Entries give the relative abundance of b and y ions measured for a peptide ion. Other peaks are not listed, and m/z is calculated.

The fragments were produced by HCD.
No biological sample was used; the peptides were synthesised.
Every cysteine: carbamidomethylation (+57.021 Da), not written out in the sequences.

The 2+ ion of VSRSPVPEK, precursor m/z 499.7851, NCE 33
147.1128;36% [y(1)]
264.1505;3% [b(5)²⁺]
276.1554;12% [y(2)]
343.2088;2% [b(3)]
362.2110;1% [b(7)²⁺]
373.2082;73% [y(3)]
430.2408;20% [b(4)]
527.2936;5% [b(5)]
626.3621;100% [b(6)]
852.4574;16% [b(8)]

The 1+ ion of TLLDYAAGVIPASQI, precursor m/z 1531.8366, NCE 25
347.1925;3% [y(3)]
443.2500;3% [b(4)]
515.2824;84% [y(5)]
606.3134;3% [b(5)]
628.3665;47% [y(6)]
677.3505;10% [b(6)]
748.3876;17% [b(7)]
784.4564;8% [y(8)]
805.4091;21% [b(8)]
855.4935;12% [y(9)]
904.4775;100% [b(9)]
926.5306;3% [y(10)]
1017.5615;57% [b(10)]
1089.5939;2% [y(11)]
1185.6514;3% [b(12)]
1400.7421;3% [b(14)]

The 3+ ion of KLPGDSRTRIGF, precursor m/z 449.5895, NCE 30
166.0863;3% [y(1)]
242.1863;3% [b(2)]
418.7405;33% [y(7)²⁺]
504.7647;2% [y(9)²⁺]
511.2875;2% [b(5)]
553.2911;100% [y(10)²⁺]
609.8331;14% [y(11)²⁺]

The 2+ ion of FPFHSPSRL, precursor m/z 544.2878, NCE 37
132.1019;9% [y(1)]
245.1284;29% [b(2)]
348.6930;39% [y(6)²⁺]
422.2272;10% [y(7)²⁺]
470.7536;17% [y(8)²⁺]
472.2878;52% [y(4)]
559.3198;100% [y(5)]
696.3787;71% [y(6)]
843.4471;63% [y(7)]
940.4999;12% [y(8)]

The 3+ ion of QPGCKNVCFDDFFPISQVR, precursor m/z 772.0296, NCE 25
175.1190;3% [y(1)]
350.2110;27% [y(6)²⁺]
402.2459;1% [y(3)]
423.7452;9% [y(7)²⁺]
489.2780;10% [y(4)]
602.3621;6% [y(5)]
661.2686;2% [b(11)²⁺]
699.4148;100% [y(6)]
846.4832;23% [y(7)]
993.5516;7% [y(8)]
1044.9851;1% [y(17)²⁺]
1108.5786;6% [y(9)]
1223.6055;5% [y(10)]
1370.6740;2% [y(11)]

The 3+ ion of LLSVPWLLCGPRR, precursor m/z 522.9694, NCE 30
175.1190;3% [y(1)]
227.1754;12% [b(2)]
314.2074;5% [b(3)]
436.2502;2% [y(7)²⁺]
529.2899;4% [y(8)²⁺]
577.8162;76% [y(9)²⁺]
627.3504;8% [y(10)²⁺]
670.8665;100% [y(11)²⁺]
727.4084;17% [y(12)²⁺]

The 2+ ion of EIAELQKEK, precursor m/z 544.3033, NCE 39
147.1128;21% [y(1)]
243.1339;37% [b(2)]
276.1554;26% [y(2)]
314.1711;33% [b(3)]
323.2001;7% [y(5)²⁺]
387.7214;4% [y(6)²⁺]
404.2504;67% [y(3)]
423.2400;19% [y(7)²⁺]
443.2137;5% [b(4)]
479.7820;3% [y(8)²⁺]
532.3090;32% [y(4)]
645.3930;67% [y(5)]
774.4356;38% [y(6)]
845.4727;100% [y(7)]
941.4938;2% [b(8)]
958.5568;2% [y(8)]

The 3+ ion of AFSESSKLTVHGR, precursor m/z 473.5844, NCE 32
175.1190;29% [y(1)]
185.1033;5% [y(3)²⁺]
219.1128;26% [b(2)]
232.1404;13% [y(2)]
285.1613;4% [y(5)²⁺]
306.1448;3% [b(3)]
369.1993;28% [y(3)]
405.7509;9% [y(7)²⁺]
449.2669;10% [y(8)²⁺]
468.2677;18% [y(4)]
492.7829;34% [y(9)²⁺]
557.3042;17% [y(10)²⁺]
569.3154;49% [y(5)]
600.8202;100% [y(11)²⁺]
622.8171;3% [b(12)²⁺]
674.3544;11% [y(12)²⁺]
682.3995;45% [y(6)]
810.4944;11% [y(7)]
897.5265;10% [y(8)]
984.5585;12% [y(9)]

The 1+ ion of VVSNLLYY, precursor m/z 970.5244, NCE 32
182.0812;2% [y(1)]
199.1441;41% [b(2)]
286.1761;13% [b(3)]
345.1445;20% [y(2)]
400.2191;39% [b(4)]
458.2286;2% [y(3)]
513.3031;100% [b(5)]
626.3872;20% [b(6)]
789.4505;6% [b(7)]

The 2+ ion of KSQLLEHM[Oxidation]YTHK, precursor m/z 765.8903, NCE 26
147.1128;4% [y(1)]
284.1717;20% [y(2)]
385.2194;12% [y(3)]
457.2769;9% [b(4)]
548.2827;10% [y(4)]
570.3610;9% [b(5)]
658.3268;9% [y(10)²⁺]
692.8375;47% [b(11)²⁺]
695.3181;11% [y(5)]
699.4036;10% [b(6)]
701.8428;100% [y(11)²⁺]
832.3770;24% [y(6)]
836.4625;12% [b(7)]
961.4196;22% [y(7)]
983.4979;6% [b(8)]
1074.5037;25% [y(8)]
1146.5612;8% [b(9)]
1187.5878;13% [y(9)]
1247.6089;17% [b(10)]
1315.6464;6% [y(10)]
1384.6678;6% [b(11)]

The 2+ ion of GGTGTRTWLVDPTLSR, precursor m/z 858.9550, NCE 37
175.1190;12% [y(1)]
262.1510;2% [y(2)]
530.2681;3% [b(6)]
573.3355;100% [y(5)]
688.3624;2% [y(6)]
787.4308;2% [y(7)]
900.5149;3% [y(8)]
930.4792;4% [b(9)]
1029.5476;5% [b(10)]
1086.5942;4% [y(9)]
1144.5746;60% [b(11)]
1187.6418;3% [y(10)]